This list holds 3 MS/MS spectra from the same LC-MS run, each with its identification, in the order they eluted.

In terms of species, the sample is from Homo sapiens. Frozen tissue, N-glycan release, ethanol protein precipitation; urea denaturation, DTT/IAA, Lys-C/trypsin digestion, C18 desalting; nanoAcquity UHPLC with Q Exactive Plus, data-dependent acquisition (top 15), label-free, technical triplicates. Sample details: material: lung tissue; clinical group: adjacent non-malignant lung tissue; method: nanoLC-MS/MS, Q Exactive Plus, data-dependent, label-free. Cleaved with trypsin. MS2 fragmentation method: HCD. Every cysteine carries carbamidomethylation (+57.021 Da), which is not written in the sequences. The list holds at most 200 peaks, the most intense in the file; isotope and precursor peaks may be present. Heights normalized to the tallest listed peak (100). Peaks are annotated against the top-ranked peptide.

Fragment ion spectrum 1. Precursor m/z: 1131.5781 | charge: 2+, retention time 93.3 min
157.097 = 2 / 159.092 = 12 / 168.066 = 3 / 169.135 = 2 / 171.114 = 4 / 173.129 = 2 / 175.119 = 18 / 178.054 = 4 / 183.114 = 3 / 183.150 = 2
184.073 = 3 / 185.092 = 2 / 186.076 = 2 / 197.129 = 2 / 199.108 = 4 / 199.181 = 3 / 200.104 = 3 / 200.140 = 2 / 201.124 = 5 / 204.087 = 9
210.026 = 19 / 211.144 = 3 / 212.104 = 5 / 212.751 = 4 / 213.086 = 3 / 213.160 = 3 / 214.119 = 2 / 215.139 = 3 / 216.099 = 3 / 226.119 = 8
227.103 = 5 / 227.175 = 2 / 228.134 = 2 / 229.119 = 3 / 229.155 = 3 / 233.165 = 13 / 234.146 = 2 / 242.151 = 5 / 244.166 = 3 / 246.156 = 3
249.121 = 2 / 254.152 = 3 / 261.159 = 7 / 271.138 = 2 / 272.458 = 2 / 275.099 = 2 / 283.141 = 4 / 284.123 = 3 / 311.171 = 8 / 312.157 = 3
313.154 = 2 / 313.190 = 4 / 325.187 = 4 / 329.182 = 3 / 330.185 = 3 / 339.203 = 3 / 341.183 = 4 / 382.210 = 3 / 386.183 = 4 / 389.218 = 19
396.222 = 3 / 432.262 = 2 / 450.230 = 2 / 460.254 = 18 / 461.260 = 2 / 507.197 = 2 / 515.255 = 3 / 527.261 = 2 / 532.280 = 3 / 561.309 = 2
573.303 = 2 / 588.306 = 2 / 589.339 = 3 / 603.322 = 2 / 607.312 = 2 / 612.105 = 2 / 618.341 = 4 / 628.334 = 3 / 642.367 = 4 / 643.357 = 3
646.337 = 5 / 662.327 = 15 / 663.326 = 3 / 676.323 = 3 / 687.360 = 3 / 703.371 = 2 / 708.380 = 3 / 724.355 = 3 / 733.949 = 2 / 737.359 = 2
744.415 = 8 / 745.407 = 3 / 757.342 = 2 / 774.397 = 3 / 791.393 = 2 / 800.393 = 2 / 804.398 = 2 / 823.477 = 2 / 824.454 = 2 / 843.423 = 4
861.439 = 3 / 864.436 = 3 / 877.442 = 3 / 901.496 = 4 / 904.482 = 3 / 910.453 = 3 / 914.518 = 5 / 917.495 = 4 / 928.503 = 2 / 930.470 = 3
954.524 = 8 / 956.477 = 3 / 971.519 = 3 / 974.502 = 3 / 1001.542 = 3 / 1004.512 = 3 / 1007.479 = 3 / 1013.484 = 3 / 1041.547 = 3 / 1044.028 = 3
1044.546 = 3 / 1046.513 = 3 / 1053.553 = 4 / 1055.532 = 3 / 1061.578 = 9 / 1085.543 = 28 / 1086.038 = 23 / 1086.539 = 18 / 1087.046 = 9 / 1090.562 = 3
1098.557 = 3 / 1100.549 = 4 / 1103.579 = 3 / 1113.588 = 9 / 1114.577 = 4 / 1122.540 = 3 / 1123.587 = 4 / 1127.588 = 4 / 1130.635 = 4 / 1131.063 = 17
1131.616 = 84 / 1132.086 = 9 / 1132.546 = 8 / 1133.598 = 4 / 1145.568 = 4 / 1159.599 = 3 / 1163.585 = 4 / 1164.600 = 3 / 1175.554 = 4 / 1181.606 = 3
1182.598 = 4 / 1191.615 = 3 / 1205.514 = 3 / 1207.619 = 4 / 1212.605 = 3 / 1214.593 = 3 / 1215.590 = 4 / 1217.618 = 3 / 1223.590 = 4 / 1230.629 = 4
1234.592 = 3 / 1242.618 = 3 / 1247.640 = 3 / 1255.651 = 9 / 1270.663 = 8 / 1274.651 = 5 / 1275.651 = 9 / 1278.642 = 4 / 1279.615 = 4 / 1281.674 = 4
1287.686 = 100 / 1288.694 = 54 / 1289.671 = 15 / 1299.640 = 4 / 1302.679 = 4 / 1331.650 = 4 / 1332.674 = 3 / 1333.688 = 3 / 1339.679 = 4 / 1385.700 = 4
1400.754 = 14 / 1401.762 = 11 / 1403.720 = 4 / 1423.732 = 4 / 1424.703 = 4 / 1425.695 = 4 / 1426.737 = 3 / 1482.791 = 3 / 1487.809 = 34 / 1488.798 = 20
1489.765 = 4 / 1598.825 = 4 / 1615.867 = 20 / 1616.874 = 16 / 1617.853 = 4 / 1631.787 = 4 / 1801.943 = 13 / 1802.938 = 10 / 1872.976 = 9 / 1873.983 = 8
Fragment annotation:
175.119  y1 +R
246.156  y2 +A
643.357  y5 +HFI
744.415  y6 +T
914.518  y8 +GI
1061.578  y9 +F
1287.686  y11 +PE
1400.754  y12 +L
1487.809  y13 +S
1615.867  y14 +Q
1801.943  y15 +W
1872.976  y16 +A
261.159  b2 +FI
389.218  b3 +Q
460.254  b4 +A
646.337  b5 +W
774.397  b6 +Q
861.439  b7 +S
974.502  b8 +L
1044.028  b18 2+
1044.546  y9-NH3
1270.663  y11-NH3
1598.825  y14-NH3
628.334  b5-H2O
843.423  b7-H2O
1053.553  b9-H2O
1182.598  b10-H2O
233.165  a2
432.262  a4
618.341  a5
171.114  int. GI
173.129  int. SL-CO
183.114  int. SL-H2O
183.150  int. LP-CO
197.129  int. IT-H2O
199.108  int. PE-CO
200.104  int. QA
201.124  int. SL
211.144  int. LP
215.139  int. IT
216.099  int. QS
227.103  int. PE
242.151  int. IQ
311.171  int. QSL-H2O
313.190  int. IQA
329.182  int. QSL
386.183  int. QAW
159.092  Imm-W
461.260  b4 isotope
1288.694  y11 isotope
1401.762  y12 isotope
1616.874  y14 isotope
1802.938  y15 isotope
1873.983  y16 isotope
Candidates, best first:
  FIQAWQSLPEFGITHFIAR picked at isotope +1 (fairly high)
Share of listed intensity explained: 42% | Backbone bonds with an ion: 13 of 18 | Species: Homo sapiens

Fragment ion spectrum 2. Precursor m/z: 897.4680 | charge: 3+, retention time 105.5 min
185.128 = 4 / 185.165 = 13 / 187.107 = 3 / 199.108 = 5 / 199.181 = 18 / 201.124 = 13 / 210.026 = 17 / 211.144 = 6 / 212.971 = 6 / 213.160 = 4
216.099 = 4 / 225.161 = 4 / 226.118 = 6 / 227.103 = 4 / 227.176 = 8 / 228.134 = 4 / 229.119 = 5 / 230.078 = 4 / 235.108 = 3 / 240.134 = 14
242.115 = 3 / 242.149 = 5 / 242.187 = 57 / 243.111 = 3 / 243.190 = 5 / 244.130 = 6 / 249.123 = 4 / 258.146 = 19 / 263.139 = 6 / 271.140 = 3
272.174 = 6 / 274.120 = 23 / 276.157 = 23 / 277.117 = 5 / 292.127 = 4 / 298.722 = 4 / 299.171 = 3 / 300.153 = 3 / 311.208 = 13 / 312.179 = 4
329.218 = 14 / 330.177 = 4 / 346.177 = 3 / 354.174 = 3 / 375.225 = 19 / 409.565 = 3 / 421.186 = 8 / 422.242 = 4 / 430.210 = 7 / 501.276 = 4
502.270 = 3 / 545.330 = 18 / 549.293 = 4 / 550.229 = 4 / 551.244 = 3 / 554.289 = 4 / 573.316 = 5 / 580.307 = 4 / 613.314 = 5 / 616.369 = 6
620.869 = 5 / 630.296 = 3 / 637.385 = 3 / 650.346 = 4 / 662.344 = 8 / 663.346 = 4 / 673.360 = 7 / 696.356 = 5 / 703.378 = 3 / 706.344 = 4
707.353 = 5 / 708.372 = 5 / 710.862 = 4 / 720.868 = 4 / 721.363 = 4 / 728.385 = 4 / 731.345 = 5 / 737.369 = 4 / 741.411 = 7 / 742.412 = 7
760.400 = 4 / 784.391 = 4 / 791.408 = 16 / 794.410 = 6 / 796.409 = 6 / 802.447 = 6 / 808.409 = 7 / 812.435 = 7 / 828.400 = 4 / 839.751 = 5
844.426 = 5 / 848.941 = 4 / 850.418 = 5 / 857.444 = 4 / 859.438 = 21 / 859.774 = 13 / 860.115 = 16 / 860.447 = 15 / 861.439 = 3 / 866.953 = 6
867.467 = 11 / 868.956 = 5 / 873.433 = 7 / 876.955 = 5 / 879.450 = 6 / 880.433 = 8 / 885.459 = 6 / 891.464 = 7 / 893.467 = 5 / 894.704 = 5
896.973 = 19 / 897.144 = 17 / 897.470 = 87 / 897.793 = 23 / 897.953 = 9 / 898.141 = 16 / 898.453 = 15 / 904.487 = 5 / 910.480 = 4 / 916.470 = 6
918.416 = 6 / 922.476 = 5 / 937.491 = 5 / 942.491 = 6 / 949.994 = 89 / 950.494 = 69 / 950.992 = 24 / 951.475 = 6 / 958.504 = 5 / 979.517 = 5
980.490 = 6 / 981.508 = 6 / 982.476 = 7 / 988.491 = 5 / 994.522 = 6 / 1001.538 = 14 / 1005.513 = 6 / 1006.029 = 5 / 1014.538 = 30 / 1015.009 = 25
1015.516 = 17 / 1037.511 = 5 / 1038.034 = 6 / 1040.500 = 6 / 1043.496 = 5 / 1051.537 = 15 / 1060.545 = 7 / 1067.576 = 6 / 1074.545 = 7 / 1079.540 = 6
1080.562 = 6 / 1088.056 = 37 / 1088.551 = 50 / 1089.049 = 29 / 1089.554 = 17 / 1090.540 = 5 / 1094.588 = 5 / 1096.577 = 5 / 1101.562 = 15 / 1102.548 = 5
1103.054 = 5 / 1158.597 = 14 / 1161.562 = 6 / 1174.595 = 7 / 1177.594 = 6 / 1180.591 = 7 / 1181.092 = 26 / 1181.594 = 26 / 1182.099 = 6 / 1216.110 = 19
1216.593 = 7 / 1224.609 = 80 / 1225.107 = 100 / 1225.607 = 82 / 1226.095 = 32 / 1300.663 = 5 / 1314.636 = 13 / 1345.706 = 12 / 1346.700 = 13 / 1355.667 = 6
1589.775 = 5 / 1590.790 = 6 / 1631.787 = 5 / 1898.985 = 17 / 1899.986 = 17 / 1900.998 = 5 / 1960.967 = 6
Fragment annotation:
276.157  y2 +EK
375.225  y3 +V
545.330  y5 +GL
616.369  y6 +A
802.447  y7 +W
1345.706  y11
673.360  y11 2+
1589.775  y13 +ED
1898.985  y16 +PLV
949.994  y16 2+
1088.056  y18 2+ +FE
1181.092  y19 2+ +W
1224.609  y20 2+ +S
859.438  y21 3+ +K
242.187  b2 +LK
329.218  b3 +S
791.408  b6 +WFE
1001.538  b8 +PL
501.276  b8 2+
1037.511  b16 2+
258.146  y2-H2O
1005.513  y17-H2O 2+
1079.540  y18-NH3 2+
225.161  b2-NH3
311.208  b3-H2O
891.464  p-NH3 3+
185.165  int. LV-CO
199.108  int. EP-CO
201.124  int. VE-CO
211.144  int. PL
213.160  int. LV
227.103  int. EP
229.119  int. VE
242.149  int. AGL
249.123  int. FE-CO
274.120  int. SW
277.117  int. FE
421.186  int. SWF
550.229  int. SWFE
243.190  b2 isotope
859.774  y21 3+ isotope
860.115  y21 3+ 2nd isotope
860.447  y21 3+ 3rd isotope
950.494  y16 2+ isotope
950.992  y16 2+ 2nd isotope
1088.551  y18 2+ isotope
1089.049  y18 2+ 2nd isotope
1089.554  y18 2+ 3rd isotope
1181.594  y19 2+ isotope
1182.099  y19 2+ 2nd isotope
1225.107  y20 2+ isotope
1225.607  y20 2+ 2nd isotope
1346.700  y11 isotope
1590.790  y13 isotope
1899.986  y16 isotope
1900.998  y16 2nd isotope
Candidates, best first:
  LKSWFEPLVEDMQRQWAGLVEK picked at isotope +1 (fairly high)
Share of listed intensity explained: 53% | Backbone bonds with an ion: 13 of 21 | Species: Homo sapiens

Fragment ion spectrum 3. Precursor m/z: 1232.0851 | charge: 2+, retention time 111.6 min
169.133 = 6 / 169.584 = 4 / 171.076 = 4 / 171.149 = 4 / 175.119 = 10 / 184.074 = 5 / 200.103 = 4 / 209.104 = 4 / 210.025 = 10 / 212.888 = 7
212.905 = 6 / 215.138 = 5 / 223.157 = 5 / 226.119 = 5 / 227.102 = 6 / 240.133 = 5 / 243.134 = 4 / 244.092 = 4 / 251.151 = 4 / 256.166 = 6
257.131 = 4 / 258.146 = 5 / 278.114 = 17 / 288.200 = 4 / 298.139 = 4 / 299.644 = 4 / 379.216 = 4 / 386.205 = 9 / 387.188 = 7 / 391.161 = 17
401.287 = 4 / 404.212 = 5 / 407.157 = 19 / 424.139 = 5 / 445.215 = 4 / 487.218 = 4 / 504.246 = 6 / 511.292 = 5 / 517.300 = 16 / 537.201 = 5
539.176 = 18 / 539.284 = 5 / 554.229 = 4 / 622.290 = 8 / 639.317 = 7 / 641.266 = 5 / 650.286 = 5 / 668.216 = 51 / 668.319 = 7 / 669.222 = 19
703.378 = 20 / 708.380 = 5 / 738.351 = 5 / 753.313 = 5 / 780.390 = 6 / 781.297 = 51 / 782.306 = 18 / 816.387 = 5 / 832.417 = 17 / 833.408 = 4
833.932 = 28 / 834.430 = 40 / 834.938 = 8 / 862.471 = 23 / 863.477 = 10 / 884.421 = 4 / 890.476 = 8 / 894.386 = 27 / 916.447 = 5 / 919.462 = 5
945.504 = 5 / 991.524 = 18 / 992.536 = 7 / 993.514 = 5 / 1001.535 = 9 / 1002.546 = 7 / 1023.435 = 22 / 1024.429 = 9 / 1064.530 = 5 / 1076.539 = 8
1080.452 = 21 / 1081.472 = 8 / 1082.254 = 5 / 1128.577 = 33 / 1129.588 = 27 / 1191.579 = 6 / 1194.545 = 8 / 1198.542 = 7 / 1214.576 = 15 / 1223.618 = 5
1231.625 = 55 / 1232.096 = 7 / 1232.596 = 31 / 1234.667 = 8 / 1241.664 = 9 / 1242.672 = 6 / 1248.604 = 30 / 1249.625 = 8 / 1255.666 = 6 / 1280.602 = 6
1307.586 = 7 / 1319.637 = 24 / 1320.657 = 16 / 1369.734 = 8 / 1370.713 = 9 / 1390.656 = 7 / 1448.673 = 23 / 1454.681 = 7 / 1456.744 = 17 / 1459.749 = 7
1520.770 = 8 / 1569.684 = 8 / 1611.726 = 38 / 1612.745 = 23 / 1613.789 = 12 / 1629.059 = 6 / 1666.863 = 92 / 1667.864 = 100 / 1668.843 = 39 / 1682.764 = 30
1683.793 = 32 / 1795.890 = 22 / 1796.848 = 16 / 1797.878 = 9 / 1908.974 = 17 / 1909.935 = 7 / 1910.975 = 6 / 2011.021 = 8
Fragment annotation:
404.212  y3 +QEK
517.300  y4 +I
703.378  y5 +W
832.417  y6 +E
945.504  y7 +L
1076.539  y8 +M
1191.579  y9 +D
1248.604  y10 +G
1319.637  y11 +A
1448.673  y12 +E
1611.726  y13 +Y
1682.764  y14 +A
1795.890  y15 +L
1908.974  y16 +L
278.114  b2 +YN
407.157  b3 +E
554.229  b4 +F
780.390  b6 +LL
1214.576  b10
258.146  y2-H2O
386.205  y3-H2O
387.188  y3-NH3
537.201  b4-NH3
650.286  b5-NH3
833.408  b7-H2O
244.092  int. AGD
391.161  int. NEF
504.246  int. NEFL
Candidates, best first:
  YNEFLLAYEAGDMLEWIQEK picked at isotope +1 (fairly high)
Share of listed intensity explained: 23% | Backbone bonds with an ion: 16 of 19 | Species: Homo sapiens